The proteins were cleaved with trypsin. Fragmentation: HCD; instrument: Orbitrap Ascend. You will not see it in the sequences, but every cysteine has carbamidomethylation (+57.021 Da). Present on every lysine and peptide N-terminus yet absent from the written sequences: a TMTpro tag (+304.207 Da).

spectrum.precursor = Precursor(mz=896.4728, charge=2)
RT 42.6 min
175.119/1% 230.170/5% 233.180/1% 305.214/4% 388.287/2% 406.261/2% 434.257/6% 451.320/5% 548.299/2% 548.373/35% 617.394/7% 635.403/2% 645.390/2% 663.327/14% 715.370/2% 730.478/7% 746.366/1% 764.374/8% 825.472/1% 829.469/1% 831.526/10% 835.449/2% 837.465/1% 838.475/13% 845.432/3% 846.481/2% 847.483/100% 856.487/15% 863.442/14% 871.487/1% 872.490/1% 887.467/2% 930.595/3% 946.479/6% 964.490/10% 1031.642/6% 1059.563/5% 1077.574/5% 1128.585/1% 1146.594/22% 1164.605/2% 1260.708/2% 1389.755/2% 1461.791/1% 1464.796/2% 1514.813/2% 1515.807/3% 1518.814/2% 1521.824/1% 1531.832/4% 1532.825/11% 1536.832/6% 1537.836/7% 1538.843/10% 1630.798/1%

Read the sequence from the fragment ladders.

The precursor ion at m/z 896.4728 carries charge 2+, so its neutral mass is 1790.931 Da.

y series, C-terminal end first, starting from the mass of water plus a proton (19.018):
y1 451.320: +432.302 = K(+304.21)
y2 548.373: +97.053 = P
y3 715.370: +166.997 = S(+79.97)
Intact peptide (MH+) less the final y ion: 1076.57 = residues left unassigned

b ladder as read from the N-terminus, with a proton (1.007) as the base:
b1 434.257: +433.250 = E with the terminal +304.21
b2 548.299: +114.042 = N
b3 663.327: +115.028 = D
b4 764.374: +101.047 = T
b5 863.442: +99.068 = V
b6 964.490: +101.048 = T
b7 1077.574: +113.084 = L/I
End of the b ladder to MH+ - H2O: 696.35 = residues left unassigned

Assigned peptide ENDTVTIS[Phospho]PK, theoretical mass 1790.931 Da. The steps do not tell L from I, so the letters chosen there are not shown by the ladders.

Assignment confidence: 99%
Annotated peaks:
451.320  y1
548.373  y2
715.370  y3
434.257  b1
548.299  b2
663.327  b3
764.374  b4
863.442  b5
964.490  b6
1077.574  b7
617.394  y3-H3PO4
730.478  y4-H3PO4
831.526  y5-H3PO4
930.595  y6-H3PO4
1031.642  y7-H3PO4
1260.708  y9-H3PO4
746.366  b4-H2O
845.432  b5-H2O
946.479  b6-H2O
1059.563  b7-H2O
1146.594  b8-H3PO4
406.261  a1
835.449  a5
847.483  p-H3PO4++
887.467  p-H2O++
305.214  tag ion